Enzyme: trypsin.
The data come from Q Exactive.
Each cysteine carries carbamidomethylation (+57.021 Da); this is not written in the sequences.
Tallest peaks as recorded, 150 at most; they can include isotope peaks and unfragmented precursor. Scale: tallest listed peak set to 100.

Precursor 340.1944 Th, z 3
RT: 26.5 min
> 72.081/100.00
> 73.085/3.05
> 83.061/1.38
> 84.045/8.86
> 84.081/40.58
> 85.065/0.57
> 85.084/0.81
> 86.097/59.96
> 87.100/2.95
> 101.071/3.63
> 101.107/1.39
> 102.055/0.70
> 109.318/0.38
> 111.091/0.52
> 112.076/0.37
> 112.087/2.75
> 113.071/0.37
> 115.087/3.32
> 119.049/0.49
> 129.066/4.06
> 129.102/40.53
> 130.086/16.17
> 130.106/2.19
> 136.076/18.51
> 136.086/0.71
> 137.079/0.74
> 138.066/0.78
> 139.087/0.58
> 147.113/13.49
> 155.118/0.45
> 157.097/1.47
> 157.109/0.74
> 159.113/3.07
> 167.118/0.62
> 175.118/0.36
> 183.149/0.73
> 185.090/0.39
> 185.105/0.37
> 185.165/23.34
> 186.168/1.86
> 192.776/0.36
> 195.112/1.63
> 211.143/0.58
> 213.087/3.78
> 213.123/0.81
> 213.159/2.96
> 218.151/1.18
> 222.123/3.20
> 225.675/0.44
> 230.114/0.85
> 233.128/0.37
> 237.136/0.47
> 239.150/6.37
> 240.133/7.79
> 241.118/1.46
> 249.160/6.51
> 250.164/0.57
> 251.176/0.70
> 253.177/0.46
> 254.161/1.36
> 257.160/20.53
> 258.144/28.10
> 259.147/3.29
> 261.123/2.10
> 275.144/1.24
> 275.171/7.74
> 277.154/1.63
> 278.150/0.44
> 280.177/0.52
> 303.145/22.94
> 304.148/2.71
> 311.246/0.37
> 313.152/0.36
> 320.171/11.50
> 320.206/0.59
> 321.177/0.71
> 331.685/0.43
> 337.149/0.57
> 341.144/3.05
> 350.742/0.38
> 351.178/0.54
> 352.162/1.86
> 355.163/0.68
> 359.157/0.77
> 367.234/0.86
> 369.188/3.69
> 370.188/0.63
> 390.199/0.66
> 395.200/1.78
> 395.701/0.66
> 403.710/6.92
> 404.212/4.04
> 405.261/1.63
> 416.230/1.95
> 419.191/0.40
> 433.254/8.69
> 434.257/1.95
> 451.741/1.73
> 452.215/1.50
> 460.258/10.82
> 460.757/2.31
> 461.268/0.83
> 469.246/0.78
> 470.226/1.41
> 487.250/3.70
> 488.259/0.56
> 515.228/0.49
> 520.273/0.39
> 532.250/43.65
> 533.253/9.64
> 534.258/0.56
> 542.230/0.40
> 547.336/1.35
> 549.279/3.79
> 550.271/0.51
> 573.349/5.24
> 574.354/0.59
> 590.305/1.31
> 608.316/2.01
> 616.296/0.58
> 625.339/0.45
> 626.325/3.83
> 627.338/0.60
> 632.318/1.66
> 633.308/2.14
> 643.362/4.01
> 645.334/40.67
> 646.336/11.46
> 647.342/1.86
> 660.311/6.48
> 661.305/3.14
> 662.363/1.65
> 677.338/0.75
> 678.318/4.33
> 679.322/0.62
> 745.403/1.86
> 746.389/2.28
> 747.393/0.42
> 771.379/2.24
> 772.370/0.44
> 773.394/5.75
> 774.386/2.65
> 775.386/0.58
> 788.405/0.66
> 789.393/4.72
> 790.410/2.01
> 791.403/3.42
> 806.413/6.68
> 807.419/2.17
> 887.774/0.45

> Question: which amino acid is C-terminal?
Lysine (K).

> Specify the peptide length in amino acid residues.
It has 8 residues.

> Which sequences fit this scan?
1. VLYRPDQK (99%)

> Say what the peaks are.
72.081 is imm(V), 73.085 is imm(V) isotope, 84.045 is imm(Q-NH3), 84.081 is imm(K-NH3), 85.084 is imm(K-NH3) isotope, 86.097 is imm(L/I), 87.100 is imm(L/I) isotope, 101.071 is imm(Q), 101.107 is imm(K), 112.087 is imm(R-NH3), 129.102 is y(1)-H2O, 130.086 is y(1)-NH3, 130.106 is y(1)-H2O isotope, 136.076 is imm(Y), 137.079 is imm(Y) isotope, 147.113 is y(1), 185.090 is int(PD-CO), 185.165 is a(2), 186.168 is a(2) isotope, 213.087 is int(PD), 213.159 is b(2), 249.160 is int(LY-CO), 250.164 is int(LY-CO) isotope, 254.161 is int(RP), 257.160 is y(2)-H2O, 258.144 is y(2)-NH3, 259.147 is y(2)-NH3 isotope, 275.171 is y(2), 277.154 is int(LY), 320.171 is int(YR), 321.177 is int(YR) isotope, 341.144 is int(PDQ), 369.188 is int(RPD), 370.188 is int(RPD) isotope, 390.199 is y(3), 395.200 is y(6)-NH3²⁺, 395.701 is y(6)-NH3²⁺ isotope, 403.710 is y(6)²⁺, 404.212 is y(6)²⁺ isotope, 433.254 is int(LYR), 434.257 is int(LYR) isotope, 451.741 is y(7)-NH3²⁺, 470.226 is y(4)-NH3, 487.250 is y(4), 532.250 is int(YRPD), 533.253 is int(YRPD) isotope, 534.258 is int(YRPD) 2nd isotope, 625.339 is y(5)-H2O, 626.325 is y(5)-NH3, 788.405 is y(6)-H2O, 789.393 is y(6)-NH3, 806.413 is y(6), 807.419 is y(6) isotope

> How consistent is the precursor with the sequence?
Taking 340.1942 as the calculated m/z, the error equals +0.6 ppm.

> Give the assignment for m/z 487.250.
Peak m/z 487.250 -> y(4): the last 4 residues (PDQK), charge 1+.

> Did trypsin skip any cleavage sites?
None were missed.

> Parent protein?
PHB2 (MEDL_23661, A0A8S3RSP0), residues 105 to 112.